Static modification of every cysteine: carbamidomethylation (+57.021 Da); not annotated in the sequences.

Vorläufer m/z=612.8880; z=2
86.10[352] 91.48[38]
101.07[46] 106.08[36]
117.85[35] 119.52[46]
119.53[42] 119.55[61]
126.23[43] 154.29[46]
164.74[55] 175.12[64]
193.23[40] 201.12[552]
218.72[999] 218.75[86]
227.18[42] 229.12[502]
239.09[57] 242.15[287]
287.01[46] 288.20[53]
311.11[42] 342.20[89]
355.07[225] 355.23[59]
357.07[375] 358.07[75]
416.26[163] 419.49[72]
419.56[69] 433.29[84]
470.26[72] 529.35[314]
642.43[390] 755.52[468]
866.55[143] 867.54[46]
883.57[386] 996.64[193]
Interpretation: DLLQLLLQLR (prob. 85%) / DLLQLLIQLR (prob. 10%)
The sequence fits with Ile and with Leu.
Modified residues: none
Calculated mass: 1223.7602 Da
Precursor error: +1.1 ppm
Share of listed intensity explained: 61%
Stretches of unproven order: D1-L2
Fragment assignments for the first candidate: 86.10 = Imm-L/I, 101.07 = Imm-Q, 175.12 = y1, 201.12 = a2, 227.18 = internal-LL, 229.12 = b2, 242.15 = internal-LQ, 288.20 = y2, 342.20 = b3, 355.23 = internal-LLQ, 416.26 = y3, 470.26 = b4, 529.35 = y4, 642.43 = y5, 755.52 = y6, 866.55 = y7-NH3, 883.57 = y7, 996.64 = y8

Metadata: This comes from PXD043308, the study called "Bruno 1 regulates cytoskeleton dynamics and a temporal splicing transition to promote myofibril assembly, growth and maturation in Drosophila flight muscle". The sample material stems from Drosophila melanogaster. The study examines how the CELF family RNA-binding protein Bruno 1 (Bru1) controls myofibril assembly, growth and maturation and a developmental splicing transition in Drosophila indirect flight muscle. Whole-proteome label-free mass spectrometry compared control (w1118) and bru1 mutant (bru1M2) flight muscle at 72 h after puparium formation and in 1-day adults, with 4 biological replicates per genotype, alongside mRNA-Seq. Experimental condition: material: flight muscle. The protease used was trypsin. Instrument: Q Exactive HF, HCD.